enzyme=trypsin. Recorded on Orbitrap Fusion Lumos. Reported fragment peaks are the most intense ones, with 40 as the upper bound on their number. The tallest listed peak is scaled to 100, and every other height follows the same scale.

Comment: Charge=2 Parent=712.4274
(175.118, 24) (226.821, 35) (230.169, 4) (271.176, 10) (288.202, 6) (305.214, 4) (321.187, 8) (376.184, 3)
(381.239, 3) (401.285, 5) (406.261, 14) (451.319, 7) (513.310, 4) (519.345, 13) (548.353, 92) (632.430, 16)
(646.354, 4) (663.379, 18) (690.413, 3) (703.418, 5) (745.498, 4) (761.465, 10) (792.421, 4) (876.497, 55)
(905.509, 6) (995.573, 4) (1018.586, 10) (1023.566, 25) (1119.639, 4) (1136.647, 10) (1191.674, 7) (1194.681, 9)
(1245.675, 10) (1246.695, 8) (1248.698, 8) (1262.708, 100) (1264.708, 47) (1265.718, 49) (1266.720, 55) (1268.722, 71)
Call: (+304.21)-TLLEDFILR (very strong)
Modified residues: a TMTpro tag on the N-terminus
Chemical formula: C60[13C]7H111N13[15N]2O18
Monoisotopic mass: 1422.8407 Da
Share of listed intensity explained: 44%
Backbone bonds with an ion: 8 of 8
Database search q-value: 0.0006
Measured neutral mass: 1422.840 Da
Ion assignments:
- 175.118: y1
- 271.176: y2-NH3
- 288.202: y2
- 305.214: tag ion
- 376.184: int. DFI
- 401.285: y3
- 406.261: b1
- 519.345: b2
- 548.353: y4
- 632.430: b3
- 646.354: y5-NH3
- 663.379: y5
- 703.418: precursor-H2O^2
- 761.465: b4
- 792.421: y6
- 876.497: b5
- 905.509: y7
- 995.573: a6
- 1018.586: y8
- 1023.566: b6
- 1136.647: b7